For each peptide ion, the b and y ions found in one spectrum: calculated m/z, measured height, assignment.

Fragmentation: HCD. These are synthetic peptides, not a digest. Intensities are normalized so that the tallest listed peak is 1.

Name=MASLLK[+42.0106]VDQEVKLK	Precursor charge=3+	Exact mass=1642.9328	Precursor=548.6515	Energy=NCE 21
#Product m/z	Relative	Ion
147.113	0.010	y1
203.085	0.150	b2
290.117	0.020	b3
343.699	0.010	b6 2+
430.248	0.010	y7 2+
479.782	0.020	y8 2+
516.285	0.010	b5
564.835	0.060	y9 2+
621.377	0.120	y10 2+
677.919	0.080	y11 2+
686.391	0.010	b6
721.435	1.000	y12 2+
744.461	0.010	y6
756.953	0.730	y13 2+
859.488	0.020	y7
958.557	0.020	y8
END

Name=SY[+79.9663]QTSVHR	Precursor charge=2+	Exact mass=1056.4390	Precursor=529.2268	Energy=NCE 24
#Product m/z	Relative	Ion
175.119	0.550	y1
312.178	0.810	y2
331.069	0.670	b2
411.246	0.240	y3
459.128	0.500	b3
485.711	0.190	y7 2+
498.278	0.610	y4
560.175	0.210	b4
599.326	1.000	y5
727.385	0.630	y6
883.335	0.200	b7
END

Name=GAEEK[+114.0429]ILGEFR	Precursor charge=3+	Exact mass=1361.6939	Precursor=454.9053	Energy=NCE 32
#Product m/z	Relative	Ion
129.066	0.110	b2
175.119	0.080	y1
258.108	0.050	b3
311.171	0.030	y5 2+
322.187	0.350	y2
387.151	0.040	b4
451.230	0.070	y3
488.782	0.020	y7 2+
508.251	1.000	y4
621.336	0.540	y5
629.289	0.130	b5
734.420	0.110	y6
742.373	0.110	b6
END

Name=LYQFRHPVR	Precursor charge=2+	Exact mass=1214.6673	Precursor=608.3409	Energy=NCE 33
#Product m/z	Relative	Ion
175.119	1.000	y1
274.187	0.030	y2
277.155	0.090	b2
371.240	0.260	y3
405.213	0.070	b3
423.224	0.050	b6 2+
470.267	0.050	y7 2+
471.751	0.020	b7 2+
508.299	0.260	y4
521.285	0.070	b8 2+
551.799	0.080	y8 2+
708.383	0.220	b5
845.442	0.200	b6
1041.563	0.290	b8
END

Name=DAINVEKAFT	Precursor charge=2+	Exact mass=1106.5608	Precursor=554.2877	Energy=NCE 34
#Product m/z	Relative	Ion
120.066	0.840	y1
187.071	1.000	b2
267.134	0.290	y2
300.155	0.410	b3
338.171	0.010	y3
347.692	0.010	y6 2+
385.706	0.030	b7 2+
404.714	0.010	y7 2+
414.198	0.220	b4
461.256	0.030	y8 2+
466.266	0.300	y4
513.267	0.140	b5
595.309	0.330	y5
642.309	0.050	b6
694.377	0.190	y6
770.404	0.020	b7
808.420	0.360	y7
841.441	0.250	b8
921.504	0.030	y8
END

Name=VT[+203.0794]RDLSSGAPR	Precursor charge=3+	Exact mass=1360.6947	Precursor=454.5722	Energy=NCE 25
#Product m/z	Relative	Ion
175.119	0.180	y1
244.135	0.120	y5 2+
272.172	0.560	y2
343.209	0.170	y3
400.230	0.860	y4
487.262	1.000	y5
574.294	0.600	y6
687.378	0.610	y7
802.405	0.510	y8
END

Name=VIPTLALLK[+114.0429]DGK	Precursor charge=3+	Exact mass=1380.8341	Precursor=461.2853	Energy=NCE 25
#Product m/z	Relative	Ion
204.134	0.050	y2
213.160	0.170	b2
319.161	0.050	y3
337.695	0.020	y5 2+
486.298	0.010	y8 2+
536.822	0.010	y9 2+
561.299	0.130	y4
585.348	1.000	y10 2+
595.381	0.020	b6
641.890	0.010	y11 2+
674.383	0.120	y5
787.467	0.080	y6
858.504	0.090	y7
971.588	0.100	y8
1072.636	0.040	y9
END

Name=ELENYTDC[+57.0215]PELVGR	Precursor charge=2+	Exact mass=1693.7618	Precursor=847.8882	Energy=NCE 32
#Product m/z	Relative	Ion
175.119	0.090	y1
232.140	0.630	y2
243.134	0.230	b2
331.209	0.260	y3
372.177	0.090	b3
415.713	0.020	y7 2+
444.293	0.210	y4
486.219	0.050	b4
573.336	0.040	y5
605.282	0.010	y10 2+
649.283	0.070	b5
670.388	0.660	y6
830.419	0.810	y7
945.446	0.540	y8
1046.494	1.000	y9
1209.557	0.320	y10
1323.600	0.290	y11
1452.642	0.120	y12
1463.636	0.030	b12
END

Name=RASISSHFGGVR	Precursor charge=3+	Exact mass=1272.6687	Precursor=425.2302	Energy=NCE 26
#Product m/z	Relative	Ion
158.092	0.020	b3 2+
175.119	0.120	y1
268.153	0.020	y5 2+
315.178	0.030	b3
331.209	0.040	y3
336.682	0.320	y6 2+
370.196	0.560	b7 2+
380.198	0.070	y7 2+
388.230	0.690	y4
423.714	0.030	y8 2+
428.262	0.070	b4
443.730	0.130	b8 2+
472.241	0.040	b9 2+
500.752	0.070	b10 2+
515.294	0.120	b5
535.299	1.000	y5
550.286	0.040	b11 2+
559.291	0.040	y11 2+
602.326	0.600	b6
672.358	0.060	y6
739.385	0.120	b7
846.422	0.020	y8
END

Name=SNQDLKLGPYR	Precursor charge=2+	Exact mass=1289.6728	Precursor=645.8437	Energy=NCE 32
#Product m/z	Relative	Ion
175.119	0.172	y1
202.082	0.234	b2
330.141	0.094	b3
367.221	0.031	y6 2+
423.763	0.047	y7 2+
435.235	0.156	y3
445.168	0.312	b4
481.277	0.031	y8 2+
492.257	1.000	y4
545.306	0.172	y9 2+
558.252	0.109	b5
602.328	0.141	y10 2+
605.341	0.891	y5
686.347	0.016	b6
733.436	0.516	y6
799.431	0.141	b7
846.520	0.359	y7
856.452	0.031	b8
961.547	0.359	y8
1089.605	0.141	y9
END

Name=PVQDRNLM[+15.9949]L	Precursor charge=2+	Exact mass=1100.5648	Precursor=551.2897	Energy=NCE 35
#Product m/z	Relative	Ion
132.102	0.291	y1
197.128	0.535	b2
279.137	0.198	y2
325.187	0.128	b3
355.683	0.244	b6 2+
412.225	0.291	b7 2+
485.742	0.105	b8 2+
596.315	0.070	b5
662.365	0.105	y5
710.358	0.360	b6
777.392	0.244	y6
823.442	0.326	b7
905.451	1.000	y7
970.477	0.081	b8
1004.519	0.384	y8
END

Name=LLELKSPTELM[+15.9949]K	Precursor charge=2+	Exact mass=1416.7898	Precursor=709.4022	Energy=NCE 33
#Product m/z	Relative	Ion
147.113	0.170	y1
227.175	0.950	b2
294.148	0.300	y2
356.218	1.000	b3
407.232	0.150	y3
469.302	0.170	b4
475.255	0.080	y8 2+
506.290	0.030	b9 2+
531.797	0.090	y9 2+
536.275	0.050	y4
596.318	0.190	y10 2+
597.397	0.060	b5
636.349	0.010	b11 2+
637.323	0.030	y5
652.860	0.200	y11 2+
684.429	0.180	b6
734.375	0.440	y6
821.407	0.690	y7
882.529	0.020	b8
949.502	0.430	y8
1011.572	0.100	b9
1062.586	0.200	y9
1124.656	0.060	b10
1191.629	0.200	y10
1271.692	0.030	b11
1304.713	0.010	y11
END

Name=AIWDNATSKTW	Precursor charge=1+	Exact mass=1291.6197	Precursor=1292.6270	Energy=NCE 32
#Product m/z	Relative	Ion
185.128	0.150	b2
306.145	0.250	y2
371.208	0.170	b3
434.240	0.440	y3
486.235	0.260	b4
521.272	0.510	y4
600.278	0.370	b5
622.320	0.320	y5
671.315	1.000	b6
693.357	0.290	y6
772.362	0.270	b7
807.400	0.410	y7
859.394	0.110	b8
922.427	0.270	y8
987.489	0.140	b9
1088.537	0.770	b10
1108.506	0.310	y9
END

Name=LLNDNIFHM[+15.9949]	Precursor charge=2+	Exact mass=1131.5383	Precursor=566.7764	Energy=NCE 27
#Product m/z	Relative	Ion
166.053	0.050	y1
227.175	0.290	b2
303.112	0.190	y2
341.218	0.040	b3
450.181	0.230	y3
453.692	0.030	y7 2+
456.245	0.020	b4
510.234	0.080	y8 2+
563.265	0.080	y4
570.288	0.020	b5
677.308	0.120	y5
683.372	0.010	b6
792.334	0.180	y6
906.377	1.000	y7
967.500	0.020	b8
1019.461	0.140	y8
END